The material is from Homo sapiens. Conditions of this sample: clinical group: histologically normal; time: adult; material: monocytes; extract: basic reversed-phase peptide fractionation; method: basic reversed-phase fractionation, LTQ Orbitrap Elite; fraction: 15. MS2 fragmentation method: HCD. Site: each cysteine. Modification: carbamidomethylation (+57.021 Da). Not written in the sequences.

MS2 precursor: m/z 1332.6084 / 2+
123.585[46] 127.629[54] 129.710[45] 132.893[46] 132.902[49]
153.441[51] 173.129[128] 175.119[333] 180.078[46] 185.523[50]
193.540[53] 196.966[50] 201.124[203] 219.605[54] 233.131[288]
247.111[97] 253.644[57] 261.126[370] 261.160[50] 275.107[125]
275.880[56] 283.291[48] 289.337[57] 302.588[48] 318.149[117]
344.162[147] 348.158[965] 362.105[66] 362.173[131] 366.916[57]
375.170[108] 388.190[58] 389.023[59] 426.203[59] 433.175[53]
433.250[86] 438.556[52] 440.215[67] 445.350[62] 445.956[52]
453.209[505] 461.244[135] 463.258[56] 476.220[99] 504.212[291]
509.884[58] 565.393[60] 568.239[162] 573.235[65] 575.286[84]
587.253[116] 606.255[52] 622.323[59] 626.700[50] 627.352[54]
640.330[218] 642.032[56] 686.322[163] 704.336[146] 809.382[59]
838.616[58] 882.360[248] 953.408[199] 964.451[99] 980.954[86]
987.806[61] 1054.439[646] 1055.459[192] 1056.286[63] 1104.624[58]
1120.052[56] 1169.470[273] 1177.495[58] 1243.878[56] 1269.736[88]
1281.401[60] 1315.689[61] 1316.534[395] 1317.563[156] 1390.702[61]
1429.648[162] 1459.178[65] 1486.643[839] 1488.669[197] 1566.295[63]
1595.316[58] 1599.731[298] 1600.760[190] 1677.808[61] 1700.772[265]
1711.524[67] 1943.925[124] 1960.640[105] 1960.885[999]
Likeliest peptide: TVM(ox)IGGEPYTLGLFDTAGQEDYDR [99%]
Molecular formula: C116H174N28O42S
Explained intensity: 65%
Backbone bonds with an ion: 16 of 23
Protein match: Cell division control protein 42 homolog (CDC42, P60953)
Protein's organism: Homo sapiens
Order not fixed by the main ion series: T1-V2, P8-Y9, G12-L13, G18-E20, Y22-D23
Ions assigned:
175.12,y1
453.21,y3
568.24,y4
882.36,y7
953.41,y8
1054.44,y9
1169.47,y10
1316.53,y11
1486.64,y13
1599.73,y14
1700.77,y15
1960.89,y17
980.95,y17^2+
201.12,b2
348.16,b3
461.24,b4
575.29,b6
704.34,b7
964.45,b9
640.33,b7-CH4SO
686.32,b7-H2O
173.13,a2
433.25,a4
233.13,int(M(ox)I-CO)
247.11,int(VM(ox))
261.13,int(M(ox)I)
261.16,int(LF)
318.15,int(M(ox)IG)
344.16,int(PYT-H2O)
362.17,int(PYT)
375.17,int(M(ox)IGG)